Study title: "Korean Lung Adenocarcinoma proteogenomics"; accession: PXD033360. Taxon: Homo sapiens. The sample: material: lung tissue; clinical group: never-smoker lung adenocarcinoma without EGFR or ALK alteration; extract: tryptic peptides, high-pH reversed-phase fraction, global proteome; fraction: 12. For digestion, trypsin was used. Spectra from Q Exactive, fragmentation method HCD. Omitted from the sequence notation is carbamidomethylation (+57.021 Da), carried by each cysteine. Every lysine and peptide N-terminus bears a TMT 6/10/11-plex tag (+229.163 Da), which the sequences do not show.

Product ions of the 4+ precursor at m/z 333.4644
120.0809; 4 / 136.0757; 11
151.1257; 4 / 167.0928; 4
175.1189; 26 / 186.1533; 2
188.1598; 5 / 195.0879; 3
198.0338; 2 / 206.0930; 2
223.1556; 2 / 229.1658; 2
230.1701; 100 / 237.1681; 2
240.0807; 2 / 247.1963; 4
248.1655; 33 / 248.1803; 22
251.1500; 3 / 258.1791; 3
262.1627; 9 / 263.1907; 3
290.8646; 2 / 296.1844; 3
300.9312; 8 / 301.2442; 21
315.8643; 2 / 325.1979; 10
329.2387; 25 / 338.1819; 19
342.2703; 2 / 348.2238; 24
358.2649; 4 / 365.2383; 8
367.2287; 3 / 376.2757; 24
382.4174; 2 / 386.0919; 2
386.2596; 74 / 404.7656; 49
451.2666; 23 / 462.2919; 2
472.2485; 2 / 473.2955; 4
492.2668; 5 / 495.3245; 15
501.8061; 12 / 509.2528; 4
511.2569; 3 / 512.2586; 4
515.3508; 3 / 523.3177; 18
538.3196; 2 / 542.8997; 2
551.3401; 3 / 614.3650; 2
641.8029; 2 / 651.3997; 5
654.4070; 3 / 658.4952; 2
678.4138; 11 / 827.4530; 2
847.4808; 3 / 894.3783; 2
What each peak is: y1 = 376.2757, y3^2 = 348.2238, y4^2 = 404.7656, y5^2 = 473.2955, y5^3 = 315.8643, y6^2 = 501.8061, b1 = 329.2387, b2 = 386.2596, b3 = 523.3177, b3^2 = 262.1627, y2-NH3 = 515.3508, y2-NH3^2 = 258.1791, y3-NH3 = 678.4138, a1 = 301.2442, a2 = 358.2649, a3 = 495.3245, int(GH-CO) = 167.0928, int(GH) = 195.0879, int(HI-CO) = 223.1556, int(HI) = 251.1500, immonium Y = 136.0757, cleaved tag = 230.1701
Suggested sequence: VGHIYRK
Confidence: 99%
Modified residues: only the fixed ones | Mass error: -0.1 ppm | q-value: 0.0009 | Residues the ladder does not order: Y5-R6